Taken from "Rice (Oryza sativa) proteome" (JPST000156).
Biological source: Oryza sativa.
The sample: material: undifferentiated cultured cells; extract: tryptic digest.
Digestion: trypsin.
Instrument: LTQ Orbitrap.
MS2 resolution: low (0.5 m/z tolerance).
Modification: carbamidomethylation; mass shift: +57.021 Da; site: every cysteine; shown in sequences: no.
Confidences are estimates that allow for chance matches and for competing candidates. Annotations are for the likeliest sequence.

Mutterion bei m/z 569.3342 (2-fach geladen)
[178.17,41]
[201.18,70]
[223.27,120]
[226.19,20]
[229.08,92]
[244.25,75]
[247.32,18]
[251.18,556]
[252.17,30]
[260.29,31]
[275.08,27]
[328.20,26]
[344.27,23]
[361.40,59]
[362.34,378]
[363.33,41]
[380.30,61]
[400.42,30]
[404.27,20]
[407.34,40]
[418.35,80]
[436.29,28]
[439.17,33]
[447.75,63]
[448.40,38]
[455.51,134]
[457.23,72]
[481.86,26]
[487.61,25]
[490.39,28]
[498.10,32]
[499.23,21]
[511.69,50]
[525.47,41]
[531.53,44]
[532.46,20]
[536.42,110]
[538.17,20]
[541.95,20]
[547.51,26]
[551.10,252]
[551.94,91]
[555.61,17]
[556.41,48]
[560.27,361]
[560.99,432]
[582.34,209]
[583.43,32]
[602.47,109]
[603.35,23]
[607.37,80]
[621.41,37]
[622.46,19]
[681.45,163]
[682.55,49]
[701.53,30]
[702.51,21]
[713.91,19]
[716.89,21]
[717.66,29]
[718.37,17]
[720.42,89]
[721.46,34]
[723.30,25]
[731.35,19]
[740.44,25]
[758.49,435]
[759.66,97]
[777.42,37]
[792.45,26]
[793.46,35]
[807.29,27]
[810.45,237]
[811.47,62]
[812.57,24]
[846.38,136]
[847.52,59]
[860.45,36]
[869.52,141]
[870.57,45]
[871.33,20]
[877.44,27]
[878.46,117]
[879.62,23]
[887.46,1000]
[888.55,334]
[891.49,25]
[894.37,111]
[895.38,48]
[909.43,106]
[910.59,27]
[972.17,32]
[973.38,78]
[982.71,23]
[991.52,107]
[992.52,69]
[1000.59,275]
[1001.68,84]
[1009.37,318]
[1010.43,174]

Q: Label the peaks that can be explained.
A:
y_2	260.29
y_4	418.35
y_6	602.47
y_7	701.53
y_8	758.49
y_9	887.46
y_10	1000.59
b_2	251.18
b_5	536.42
b_6	607.37
b_7	720.42
b_8	777.42
b_9	878.46
b_10	991.52
y_3-NH3	344.27
y_8-H2O	740.44
y_9-H2O	869.52
b_9-H2O	860.45
a_2	223.27
parent-H2O++	560.27
y_6 isotope	603.35
b_7 isotope	721.46
y_8 isotope	759.66
b_9 isotope	879.62
y_9 isotope	888.55
b_10 isotope	992.52
y_10 isotope	1001.68

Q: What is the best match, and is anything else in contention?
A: HLEGVAIGTLK 0.99

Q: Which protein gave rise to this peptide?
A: Protein RRP5 homolog (OsJ_23484, B9FW29), residues 475 to 485 (other genes whose proteins hold it: 1).